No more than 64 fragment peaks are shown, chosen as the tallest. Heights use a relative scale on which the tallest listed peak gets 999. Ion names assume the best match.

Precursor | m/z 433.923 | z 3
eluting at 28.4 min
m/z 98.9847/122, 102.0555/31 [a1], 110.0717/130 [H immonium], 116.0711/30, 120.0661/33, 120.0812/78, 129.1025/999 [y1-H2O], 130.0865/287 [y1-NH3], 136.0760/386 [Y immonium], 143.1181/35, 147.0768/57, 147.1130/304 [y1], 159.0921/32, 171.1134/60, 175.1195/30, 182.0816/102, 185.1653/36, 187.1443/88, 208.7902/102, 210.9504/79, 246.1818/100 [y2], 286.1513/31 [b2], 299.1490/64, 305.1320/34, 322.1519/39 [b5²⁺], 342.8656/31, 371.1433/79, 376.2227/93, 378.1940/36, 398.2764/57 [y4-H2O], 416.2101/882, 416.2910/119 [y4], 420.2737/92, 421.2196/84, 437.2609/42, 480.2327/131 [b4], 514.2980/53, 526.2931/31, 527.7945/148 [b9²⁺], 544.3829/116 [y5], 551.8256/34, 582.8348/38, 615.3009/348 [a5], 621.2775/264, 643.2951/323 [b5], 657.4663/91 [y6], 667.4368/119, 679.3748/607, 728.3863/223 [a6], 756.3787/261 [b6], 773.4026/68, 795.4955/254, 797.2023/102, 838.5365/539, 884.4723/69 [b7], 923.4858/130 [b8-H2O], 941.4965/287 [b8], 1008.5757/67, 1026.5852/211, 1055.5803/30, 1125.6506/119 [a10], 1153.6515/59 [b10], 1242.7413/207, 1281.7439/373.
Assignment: ERHGYIKGIVK
Posterior probability: 0.99
Elemental formula: C59H98N18O15; Intensity explained: 47%; Bond coverage: 8 of 10; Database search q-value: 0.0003; Source protein: Large ribosomal subunit protein uL2 (RPL8, P62917)

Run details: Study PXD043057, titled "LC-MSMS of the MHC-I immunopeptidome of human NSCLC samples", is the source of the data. The sample derives from Homo sapiens. Sample conditions: material: lung tumor tissue; clinical group: non-small cell lung carcinoma; extract: MHC class I immunoprecipitation (W6/32), eluted peptides. Keep in mind that nobody digested this sample with a protease before measuring it. Acquisition was done on orbitrap.